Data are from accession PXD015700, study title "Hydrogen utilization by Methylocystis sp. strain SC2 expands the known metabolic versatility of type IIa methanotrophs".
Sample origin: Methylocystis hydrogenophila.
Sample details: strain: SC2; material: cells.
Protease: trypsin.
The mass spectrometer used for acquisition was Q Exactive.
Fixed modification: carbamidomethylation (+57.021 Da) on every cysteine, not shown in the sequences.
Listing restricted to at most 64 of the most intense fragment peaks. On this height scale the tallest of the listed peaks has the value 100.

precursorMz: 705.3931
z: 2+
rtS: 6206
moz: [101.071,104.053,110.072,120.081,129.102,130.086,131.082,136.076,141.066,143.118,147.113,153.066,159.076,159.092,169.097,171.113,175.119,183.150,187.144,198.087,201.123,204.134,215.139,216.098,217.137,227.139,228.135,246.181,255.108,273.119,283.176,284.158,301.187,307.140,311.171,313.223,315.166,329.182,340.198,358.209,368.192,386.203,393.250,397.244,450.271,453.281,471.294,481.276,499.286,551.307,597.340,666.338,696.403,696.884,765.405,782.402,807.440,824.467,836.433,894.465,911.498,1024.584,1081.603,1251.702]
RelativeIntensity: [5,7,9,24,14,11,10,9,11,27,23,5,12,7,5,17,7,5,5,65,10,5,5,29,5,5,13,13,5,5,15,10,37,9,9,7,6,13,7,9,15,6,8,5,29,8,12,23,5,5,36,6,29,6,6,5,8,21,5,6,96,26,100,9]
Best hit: GTGLGLSQVFGFVK (prob. 99%)
Modifications: none
Monoisotopic mass: 1408.7715 Da
Mass error: +0.1 ppm
Cleavages seen: 12 of 13
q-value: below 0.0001
Residues whose order the peaks leave open: G1-T2
What each peak is:
  147.113 y1+
  246.181 y2+
  393.250 y3+
  450.271 y4+
  597.340 y5+
  696.403 y6+
  824.467 y7+
  911.498 y8+
  1024.584 y9+
  1081.603 y10+
  1251.702 y12+
  159.076 b2+
  216.098 b3+
  329.182 b4+
  386.203 b5+
  499.286 b6+
  129.102 y1-H2O+
  130.086 y1-NH3+
  807.440 y7-NH3+
  894.465 y8-NH3+
  141.066 b2-H2O+
  198.087 b3-H2O+
  311.171 b4-H2O+
  368.192 b5-H2O+
  481.276 b6-H2O+
  131.082 a2+
  301.187 a4+
  358.209 a5+
  471.294 a6+
  696.884 prec-NH3++
  143.118 internal GL-CO
  171.113 internal GL
  201.123 internal LS
  228.135 internal QV
  315.166 internal SQV
  101.071 imm Q
  120.081 imm F